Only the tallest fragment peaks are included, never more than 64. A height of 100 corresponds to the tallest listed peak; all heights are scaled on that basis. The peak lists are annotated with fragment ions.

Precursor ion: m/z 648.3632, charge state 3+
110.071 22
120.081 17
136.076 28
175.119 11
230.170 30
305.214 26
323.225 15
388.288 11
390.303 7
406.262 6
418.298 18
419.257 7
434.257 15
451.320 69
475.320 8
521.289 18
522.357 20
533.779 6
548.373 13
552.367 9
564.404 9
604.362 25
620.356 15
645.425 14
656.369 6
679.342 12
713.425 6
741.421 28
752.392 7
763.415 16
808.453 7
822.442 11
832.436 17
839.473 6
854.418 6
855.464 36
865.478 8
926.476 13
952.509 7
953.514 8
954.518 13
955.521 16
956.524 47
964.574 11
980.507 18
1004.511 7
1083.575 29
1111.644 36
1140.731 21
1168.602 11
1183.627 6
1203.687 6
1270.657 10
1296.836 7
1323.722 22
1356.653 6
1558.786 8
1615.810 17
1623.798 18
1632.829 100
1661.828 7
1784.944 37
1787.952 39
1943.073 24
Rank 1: no confident match
Measured neutral mass: 1942.068 Da

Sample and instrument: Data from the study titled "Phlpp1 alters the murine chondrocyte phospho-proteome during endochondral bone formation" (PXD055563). Organism of origin: Mus musculus. Sample conditions: material: chondrocytes; extract: total protein (unenriched); fraction: 05. Digested with trypsin. The spectra were recorded on Orbitrap Fusion Lumos.